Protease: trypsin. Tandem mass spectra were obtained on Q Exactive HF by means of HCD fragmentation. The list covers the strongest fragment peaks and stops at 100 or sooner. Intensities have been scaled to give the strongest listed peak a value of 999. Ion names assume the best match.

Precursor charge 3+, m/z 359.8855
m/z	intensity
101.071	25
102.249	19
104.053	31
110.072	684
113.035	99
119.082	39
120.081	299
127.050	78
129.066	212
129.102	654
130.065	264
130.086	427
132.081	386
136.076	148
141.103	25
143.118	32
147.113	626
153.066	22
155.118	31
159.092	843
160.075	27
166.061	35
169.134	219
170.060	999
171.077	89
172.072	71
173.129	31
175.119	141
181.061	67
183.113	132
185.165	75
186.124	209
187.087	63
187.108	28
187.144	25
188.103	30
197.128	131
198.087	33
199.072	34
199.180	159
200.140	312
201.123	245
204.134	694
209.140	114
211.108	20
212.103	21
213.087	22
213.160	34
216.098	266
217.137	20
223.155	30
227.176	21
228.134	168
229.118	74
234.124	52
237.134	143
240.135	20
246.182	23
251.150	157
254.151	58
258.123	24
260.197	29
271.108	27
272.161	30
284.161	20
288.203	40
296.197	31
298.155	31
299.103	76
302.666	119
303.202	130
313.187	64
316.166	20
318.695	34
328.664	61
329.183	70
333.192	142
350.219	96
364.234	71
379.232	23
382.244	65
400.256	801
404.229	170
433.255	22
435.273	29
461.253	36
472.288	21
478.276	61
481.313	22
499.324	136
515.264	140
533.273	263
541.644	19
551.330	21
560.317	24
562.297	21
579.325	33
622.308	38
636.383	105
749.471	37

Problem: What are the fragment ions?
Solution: y1 +K 147.113, y2 +G 204.134, y3 +V 303.202, y4 +P 400.256, y5 +V 499.324, y6 +H 636.383, y6 2+ 318.695, y7 +I 749.471, b2 +TN 216.098, b3 +I 329.183, b5 +IH 579.325, y1-H2O 129.102, y1-NH3 130.086, y2-H2O 186.124, y2-NH3 187.108, y4-H2O 382.244, b2-H2O 198.087, b2-NH3 199.072, b5-NH3 562.297, a2 188.103, a5 551.330, internal PVG 254.151, internal VPV 296.197, internal IHV 350.219, internal IIH 364.234, internal HVPV 433.255, internal NIIH 478.276, imm(H) 110.072

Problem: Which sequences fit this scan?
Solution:
1) TNIIHVPVGK [0.99]